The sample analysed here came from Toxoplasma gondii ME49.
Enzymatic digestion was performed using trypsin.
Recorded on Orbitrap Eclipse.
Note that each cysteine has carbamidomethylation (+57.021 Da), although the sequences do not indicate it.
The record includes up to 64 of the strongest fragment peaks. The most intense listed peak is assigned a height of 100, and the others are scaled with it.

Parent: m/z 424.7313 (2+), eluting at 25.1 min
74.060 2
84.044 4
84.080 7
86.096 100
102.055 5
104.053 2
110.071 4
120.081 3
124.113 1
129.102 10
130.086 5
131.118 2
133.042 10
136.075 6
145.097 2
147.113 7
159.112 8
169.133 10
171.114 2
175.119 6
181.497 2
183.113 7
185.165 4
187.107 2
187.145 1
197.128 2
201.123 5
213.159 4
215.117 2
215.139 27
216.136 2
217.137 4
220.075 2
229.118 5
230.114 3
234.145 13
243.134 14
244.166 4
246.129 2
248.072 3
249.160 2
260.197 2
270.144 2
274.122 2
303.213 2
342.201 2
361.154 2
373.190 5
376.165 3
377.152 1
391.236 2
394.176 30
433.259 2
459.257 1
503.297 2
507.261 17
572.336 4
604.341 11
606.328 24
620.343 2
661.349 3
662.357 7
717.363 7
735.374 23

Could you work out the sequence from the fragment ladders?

The uncharged mass of the precursor at m/z 424.7313 (2+) is 847.448 Da.

In the y series, reading runs from the C-terminus and begins at water plus a proton (19.018):
y1 147.113: +128.095 = K
y2 234.145: +87.032 = S
y3 394.176: +160.031 = C(+57.02)
y4 507.261: +113.085 = L/I
y5 606.328: +99.067 = V
y6 735.374: +129.046 = E
Difference between MH+ and the last y ion: 113.08 = L/I

Reading from the N-terminal end, the b series starts at a proton (1.007):
b2 243.134: +242.127 = possibly E + L/I, or K + N
b3 342.201: +99.067 = V

Assigned peptide IEVLCSK, theoretical mass 847.447 Da. The ladders do not distinguish L from I.

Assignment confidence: 99%
What each peak is: imm(E-H2O) (84.04); imm(K-NH3) (84.08); imm(L/I) (86.10); imm(E) (102.06); y1-H2O (129.10); y1-NH3 (130.09); imm(C(cam)) (133.04); y1 (147.11); internal VL-CO (185.17); internal EV-CO (201.12); internal VL (213.16); a2 (215.14); y2-H2O (216.14); internal CS-CO (220.08); internal EV (229.12); y2 (234.15); b2 (243.13); internal LC-CO (246.13); internal CS (248.07); internal LC (274.12); b3 (342.20); internal LCS (361.15); internal VLC (373.19); y3-H2O (376.17); y3-NH3 (377.15); y3 (394.18); y4 (507.26); y5 (606.33); y6-H2O (717.36); y6 (735.37)